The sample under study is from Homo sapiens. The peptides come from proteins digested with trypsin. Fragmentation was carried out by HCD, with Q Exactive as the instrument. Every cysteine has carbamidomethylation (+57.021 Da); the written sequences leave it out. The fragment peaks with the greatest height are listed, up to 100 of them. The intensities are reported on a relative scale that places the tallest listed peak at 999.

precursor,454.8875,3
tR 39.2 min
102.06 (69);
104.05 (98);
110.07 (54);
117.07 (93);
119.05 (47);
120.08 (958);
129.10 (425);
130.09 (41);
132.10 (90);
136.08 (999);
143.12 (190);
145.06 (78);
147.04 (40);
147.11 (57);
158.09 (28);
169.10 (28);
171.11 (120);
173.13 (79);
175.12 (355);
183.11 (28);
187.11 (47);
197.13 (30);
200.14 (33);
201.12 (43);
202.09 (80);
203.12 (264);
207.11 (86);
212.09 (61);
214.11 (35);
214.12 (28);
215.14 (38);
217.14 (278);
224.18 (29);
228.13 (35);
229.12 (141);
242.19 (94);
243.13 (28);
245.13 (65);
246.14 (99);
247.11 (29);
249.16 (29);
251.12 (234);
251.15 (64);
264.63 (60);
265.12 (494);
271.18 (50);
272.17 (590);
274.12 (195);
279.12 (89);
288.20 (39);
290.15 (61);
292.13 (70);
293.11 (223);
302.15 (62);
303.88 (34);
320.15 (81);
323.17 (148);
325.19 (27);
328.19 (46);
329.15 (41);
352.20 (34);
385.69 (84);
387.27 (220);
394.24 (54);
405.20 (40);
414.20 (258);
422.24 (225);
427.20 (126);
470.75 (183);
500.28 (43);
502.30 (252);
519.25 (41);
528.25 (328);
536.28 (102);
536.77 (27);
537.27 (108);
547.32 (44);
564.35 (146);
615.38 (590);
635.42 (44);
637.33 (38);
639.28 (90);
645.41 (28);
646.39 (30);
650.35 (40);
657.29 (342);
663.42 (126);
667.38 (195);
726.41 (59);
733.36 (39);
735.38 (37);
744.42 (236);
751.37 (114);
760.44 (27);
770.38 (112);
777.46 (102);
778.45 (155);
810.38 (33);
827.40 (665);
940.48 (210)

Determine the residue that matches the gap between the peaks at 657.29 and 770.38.
The interval measures 113.09 and matches leucine or isoleucine (L/I), residue mass 113.08.

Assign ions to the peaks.
* 175.12 = y1+ +R
* 290.15 = y2+ +D
* 427.20 = y3+ +H
* 214.11 = y3++
* 528.25 = y4+ +T
* 264.63 = y4++
* 657.29 = y5+ +E
* 329.15 = y5++
* 770.38 = y6+ +L
* 385.69 = y6++
* 827.40 = y7+ +G
* 414.20 = y7++
* 940.48 = y8+ +L
* 470.75 = y8++
* 145.06 = b2+ +GS
* 292.13 = b3+ +F
* 158.09 = y1-NH3+
* 639.28 = y5-H2O+
* 320.15 = y5-H2O++
* 810.38 = y7-NH3+
* 405.20 = y7-H2O++
* 274.12 = b3-H2O+
* 117.07 = a2+
* 302.15 = MLG internal
* 102.06 = E immonium
* 104.05 = M immonium
* 110.07 = H immonium
* 120.08 = F immonium

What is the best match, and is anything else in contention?
1. GSFMLGLETHDR, 99%

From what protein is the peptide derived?
COP9 signalosome complex subunit 5 (COPS5, Q92905), residues 283 to 294.

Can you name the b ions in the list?
b2 and b3.

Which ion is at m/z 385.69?
That peak, m/z 385.69, is y6++: the last 6 residues (LETHDR), charge 2+.